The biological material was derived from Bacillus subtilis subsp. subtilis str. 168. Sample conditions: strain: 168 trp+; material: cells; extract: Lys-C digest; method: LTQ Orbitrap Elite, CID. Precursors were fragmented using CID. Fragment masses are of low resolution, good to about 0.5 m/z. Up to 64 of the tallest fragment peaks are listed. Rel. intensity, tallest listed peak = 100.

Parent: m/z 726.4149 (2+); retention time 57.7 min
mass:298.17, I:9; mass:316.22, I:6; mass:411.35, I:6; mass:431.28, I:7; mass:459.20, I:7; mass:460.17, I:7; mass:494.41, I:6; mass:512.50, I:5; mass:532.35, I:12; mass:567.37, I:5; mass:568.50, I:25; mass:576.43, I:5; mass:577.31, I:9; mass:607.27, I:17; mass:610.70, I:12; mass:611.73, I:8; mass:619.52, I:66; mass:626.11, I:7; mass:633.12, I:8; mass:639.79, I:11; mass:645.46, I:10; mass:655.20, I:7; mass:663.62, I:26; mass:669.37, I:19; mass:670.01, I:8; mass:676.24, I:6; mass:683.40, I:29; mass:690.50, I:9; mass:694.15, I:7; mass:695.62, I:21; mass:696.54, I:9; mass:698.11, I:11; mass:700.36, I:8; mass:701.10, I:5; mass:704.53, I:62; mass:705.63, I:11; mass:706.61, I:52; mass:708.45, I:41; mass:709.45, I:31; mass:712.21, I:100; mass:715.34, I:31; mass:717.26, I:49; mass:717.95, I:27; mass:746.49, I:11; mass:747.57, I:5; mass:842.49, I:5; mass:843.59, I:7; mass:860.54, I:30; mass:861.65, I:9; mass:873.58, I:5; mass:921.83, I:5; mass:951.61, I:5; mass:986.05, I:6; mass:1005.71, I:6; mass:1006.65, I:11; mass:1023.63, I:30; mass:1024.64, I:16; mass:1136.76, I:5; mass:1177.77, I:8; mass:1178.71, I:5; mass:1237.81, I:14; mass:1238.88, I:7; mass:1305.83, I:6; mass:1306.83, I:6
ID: TITLYNTLTRQK
Conf.: confident, 99%
Lower-ranked matches: none found
Modifications: none
Mass error: +0.6 ppm
Measured neutral mass: 1450.815 Da
Residues the ladder does not order: T1-I2
Fragment ions: b3-H2O = 298.17; b3 = 316.22; b4-H2O = 411.35; y3 = 431.28; y8++ = 512.50; y4 = 532.35; y10++ = 619.52; y5 = 645.46; b6 = 706.61; precursor-H2O++ = 717.26; y6 = 746.49; y6 iso1 = 747.57; y7-H2O = 842.49; y7-NH3 = 843.59; y7 = 860.54; y7 iso1 = 861.65; y8-H2O = 1005.71; y8-NH3 = 1006.65; y8 = 1023.63; y8 iso1 = 1024.64; y9 = 1136.76; b10 = 1177.77; b10 iso1 = 1178.71; y10 = 1237.81; y10 iso1 = 1238.88; b11 = 1305.83; b11 iso1 = 1306.83